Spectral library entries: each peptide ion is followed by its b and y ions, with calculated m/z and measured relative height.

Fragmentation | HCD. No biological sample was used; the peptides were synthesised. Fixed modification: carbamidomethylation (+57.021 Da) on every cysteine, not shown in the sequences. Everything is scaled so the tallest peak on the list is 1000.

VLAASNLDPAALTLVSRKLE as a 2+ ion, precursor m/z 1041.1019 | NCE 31
213.160 / 224 b(2)
261.145 / 4 y(2)
284.197 / 286 b(3)
355.234 / 98 b(4)
389.239 / 21 y(3)
442.266 / 40 b(5)
545.341 / 28 y(4)
556.309 / 70 b(6)
565.351 / 7 y(10)²⁺
632.373 / 132 y(5)
649.396 / 117 y(12)²⁺
669.393 / 86 b(7)
706.909 / 15 y(13)²⁺
731.441 / 95 y(6)
763.451 / 15 y(14)²⁺
784.420 / 139 b(8)
820.473 / 15 y(15)²⁺
844.525 / 72 y(7)
863.989 / 34 y(16)²⁺
899.507 / 48 y(17)²⁺
911.033 / 5 b(18)²⁺
935.026 / 64 y(18)²⁺
945.573 / 134 y(8)
952.510 / 14 b(10)
967.575 / 39 b(19)²⁺
991.568 / 23 y(19)²⁺
1023.547 / 23 b(11)
1058.657 / 100 y(9)
1129.694 / 83 y(10)
1136.631 / 10 b(12)
1200.731 / 41 y(11)
1297.784 / 1000 y(12)
1412.811 / 257 y(13)
1525.895 / 70 y(14)
1639.938 / 59 y(15)
1726.970 / 58 y(16)
1798.007 / 22 y(17)
1869.044 / 16 y(18)

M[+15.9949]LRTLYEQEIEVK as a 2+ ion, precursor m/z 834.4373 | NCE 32
147.113 / 558 y(1)
246.181 / 718 y(2)
261.127 / 60 b(2)
375.224 / 216 y(3)
462.236 / 98 b(7)²⁺
488.308 / 216 y(4)
526.266 / 424 b(8)²⁺
590.787 / 596 b(9)²⁺
631.360 / 177 b(5)
794.423 / 302 b(6)
923.466 / 319 b(7)
1051.524 / 130 b(8)
1180.567 / 1000 b(9)
1293.651 / 238 b(10)
1422.693 / 530 b(11)
1521.762 / 154 b(12)

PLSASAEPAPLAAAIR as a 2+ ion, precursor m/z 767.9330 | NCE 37
175.119 / 216 y(1)
211.144 / 318 b(2)
298.176 / 227 b(3)
369.213 / 77 b(4)
456.245 / 30 b(5)
501.314 / 30 y(5)
656.325 / 34 b(7)
711.451 / 114 y(7)
782.488 / 49 y(8)
879.541 / 1000 y(9)
1008.584 / 176 y(10)
1079.621 / 196 y(11)
1166.653 / 192 y(12)
1237.690 / 94 y(13)
1324.722 / 274 y(14)

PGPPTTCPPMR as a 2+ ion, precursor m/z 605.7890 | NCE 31
155.081 / 182 b(2)
175.119 / 62 y(1)
252.134 / 38 b(3)
480.225 / 146 y(8)²⁺
500.265 / 90 y(4)
528.752 / 1000 y(9)²⁺
557.263 / 56 y(10)²⁺
660.296 / 37 y(5)
711.313 / 9 b(7)
761.343 / 58 y(6)
862.391 / 95 y(7)
959.444 / 406 y(8)
1056.496 / 35 y(9)
1113.518 / 80 y(10)

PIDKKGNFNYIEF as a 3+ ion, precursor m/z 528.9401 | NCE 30
166.086 / 1000 y(1)
211.144 / 155 b(2)
295.129 / 67 y(2)
326.171 / 107 b(3)
450.751 / 12 b(8)²⁺
454.266 / 27 b(4)
507.772 / 180 b(9)²⁺
582.361 / 11 b(5)
589.304 / 812 b(10)²⁺
645.846 / 263 b(11)²⁺
710.367 / 182 b(12)²⁺
753.425 / 14 b(7)
900.494 / 38 b(8)
1014.537 / 31 b(9)
1177.600 / 37 b(10)

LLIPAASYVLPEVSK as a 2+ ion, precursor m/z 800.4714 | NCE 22
147.113 / 25 y(1)
227.175 / 353 b(2)
234.145 / 35 y(2)
340.259 / 205 b(3)
559.309 / 84 y(5)
579.386 / 40 b(6)
630.845 / 1000 y(12)²⁺
672.393 / 56 y(6)
687.387 / 178 y(13)²⁺
771.461 / 35 y(7)
1021.556 / 52 y(9)
1092.594 / 48 y(10)
1260.683 / 352 y(12)
1373.767 / 30 y(13)

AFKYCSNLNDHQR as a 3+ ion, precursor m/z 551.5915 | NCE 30
175.119 / 429 y(1)
219.113 / 149 b(2)
220.622 / 195 y(3)²⁺
303.178 / 299 y(2)
335.157 / 121 y(5)²⁺
440.236 / 407 y(3)
492.236 / 145 y(8)²⁺
510.271 / 115 b(4)
555.263 / 340 y(4)
572.252 / 468 y(9)²⁺
653.783 / 1000 y(10)²⁺
669.306 / 523 y(5)
670.302 / 214 b(5)
717.831 / 807 y(11)²⁺
782.390 / 210 y(6)
871.377 / 113 b(7)
983.465 / 169 y(8)
984.461 / 156 b(8)

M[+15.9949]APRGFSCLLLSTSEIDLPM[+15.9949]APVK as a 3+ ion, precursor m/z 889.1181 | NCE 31
147.113 / 214 y(1)
219.080 / 410 b(2)
316.133 / 121 b(3)
343.234 / 353 y(3)
414.271 / 121 y(4)
462.197 / 254 b(8)²⁺
518.739 / 748 b(9)²⁺
575.281 / 668 b(10)²⁺
631.823 / 182 b(11)²⁺
658.359 / 1000 y(6)
675.339 / 55 b(12)²⁺
676.324 / 93 b(6)
763.356 / 64 b(7)
771.443 / 378 y(7)
886.470 / 583 y(8)
923.386 / 253 b(8)
999.554 / 369 y(9)
1004.498 / 63 b(18)²⁺
1036.470 / 410 b(9)
1128.597 / 169 y(10)
1149.554 / 510 b(10)
1215.629 / 232 y(11)
1262.638 / 246 b(11)
1316.677 / 163 y(12)
1349.670 / 104 b(12)
1403.709 / 139 y(13)

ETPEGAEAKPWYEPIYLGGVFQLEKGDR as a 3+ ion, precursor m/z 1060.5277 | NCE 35
159.092 / 66 W immonium
175.119 / 382 y(1)
231.098 / 88 b(2)
290.146 / 27 y(2)
328.150 / 30 b(3)
347.167 / 178 y(3)
423.227 / 16 y(7)²⁺
475.262 / 398 y(4)
496.762 / 87 y(8)²⁺
514.214 / 14 b(5)
546.296 / 14 y(9)²⁺
574.807 / 56 y(10)²⁺
585.251 / 61 b(6)
603.317 / 82 y(11)²⁺
604.305 / 242 y(5)
659.859 / 44 y(12)²⁺
714.294 / 33 b(7)
717.389 / 255 y(6)
741.391 / 45 y(13)²⁺
785.331 / 41 b(8)
793.362 / 12 b(14)²⁺
845.448 / 189 y(7)
846.459 / 110 y(15)²⁺
913.426 / 14 b(9)
992.512 / 445 y(17)²⁺
992.516 / 445 y(8)
1010.479 / 15 b(10)
1091.584 / 84 y(9)
1134.078 / 13 y(19)²⁺
1148.606 / 251 y(10)
1198.126 / 10 y(20)²⁺
1205.627 / 1000 y(11)
1318.711 / 380 y(12)
1359.622 / 16 b(12)
1481.775 / 316 y(13)
1488.664 / 30 b(13)
1594.859 / 44 y(14)
1691.911 / 220 y(15)
1820.954 / 29 y(16)

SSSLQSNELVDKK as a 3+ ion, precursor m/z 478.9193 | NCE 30
147.113 / 662 y(1)
175.071 / 467 b(2)
275.208 / 470 y(2)
390.235 / 410 y(3)
423.240 / 76 y(7)²⁺
466.756 / 162 y(8)²⁺
489.303 / 310 y(4)
530.785 / 511 y(9)²⁺
587.327 / 404 y(10)²⁺
602.387 / 213 y(5)
630.843 / 1000 y(11)²⁺
674.359 / 476 y(12)²⁺
731.430 / 98 y(6)
845.473 / 177 y(7)
932.505 / 432 y(8)
1060.563 / 193 y(9)

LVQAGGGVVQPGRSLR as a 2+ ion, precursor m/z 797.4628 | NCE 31
175.119 / 1000 y(1)
213.160 / 372 b(2)
288.203 / 119 y(2)
341.218 / 697 b(3)
375.235 / 202 y(3)
412.255 / 100 b(4)
583.320 / 92 b(7)
591.839 / 131 y(12)²⁺
627.357 / 357 y(13)²⁺
682.388 / 257 b(8)
685.410 / 331 y(6)
691.387 / 882 y(14)²⁺
740.921 / 323 y(15)²⁺
813.469 / 104 y(7)
912.537 / 132 y(8)
1068.627 / 108 y(10)
1182.670 / 327 y(12)
1219.691 / 141 b(13)
1253.707 / 172 y(13)
1306.723 / 94 b(14)
1419.807 / 222 b(15)

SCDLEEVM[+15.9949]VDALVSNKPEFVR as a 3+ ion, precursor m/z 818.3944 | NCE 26
175.119 / 158 y(1)
248.070 / 395 b(2)
363.097 / 767 b(3)
476.181 / 153 b(4)
605.224 / 121 b(5)
647.351 / 262 y(5)
810.924 / 326 y(14)²⁺
860.459 / 683 y(15)²⁺
924.980 / 714 y(16)²⁺
976.521 / 266 y(8)
989.501 / 880 y(17)²⁺
1046.043 / 449 y(18)²⁺
1075.589 / 117 y(9)
1103.557 / 1000 y(19)²⁺
1259.711 / 143 y(11)

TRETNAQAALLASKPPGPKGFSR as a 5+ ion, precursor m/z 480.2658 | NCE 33
175.119 / 56 y(1)
244.627 / 7 b(4)²⁺
258.156 / 40 b(2)
262.151 / 7 y(2)
301.648 / 44 b(5)²⁺
314.843 / 8 y(9)³⁺
337.167 / 153 b(6)²⁺
346.198 / 23 y(6)²⁺
374.709 / 20 y(7)²⁺
386.552 / 14 y(11)³⁺
387.199 / 58 b(3)
401.196 / 10 b(7)²⁺
409.219 / 10 y(3)
410.231 / 107 y(12)³⁺
423.235 / 140 y(8)²⁺
436.715 / 12 b(8)²⁺
447.926 / 218 y(13)³⁺
466.241 / 58 y(4)
471.761 / 1000 y(9)²⁺
485.621 / 113 y(14)³⁺
488.246 / 117 b(4)
509.300 / 92 y(15)³⁺
532.979 / 99 y(16)³⁺
535.809 / 100 y(10)²⁺
575.665 / 10 y(17)³⁺
579.325 / 219 y(11)²⁺
594.336 / 16 y(5)
602.289 / 413 b(5)
614.844 / 622 y(12)²⁺
671.385 / 341 y(13)²⁺
673.326 / 216 b(6)
691.389 / 24 y(6)
727.928 / 68 y(14)²⁺
748.410 / 40 y(7)
763.446 / 42 y(15)²⁺
798.965 / 15 y(16)²⁺
801.385 / 19 b(7)
845.463 / 122 y(8)
942.516 / 289 y(9)
1228.680 / 9 y(12)

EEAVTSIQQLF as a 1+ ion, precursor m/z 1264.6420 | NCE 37
166.086 / 176 y(1)
259.092 / 604 b(2)
279.170 / 103 y(2)
330.130 / 1000 b(3)
407.229 / 16 y(3)
429.198 / 208 b(4)
530.246 / 88 b(5)
617.278 / 55 b(6)
730.362 / 14 b(7)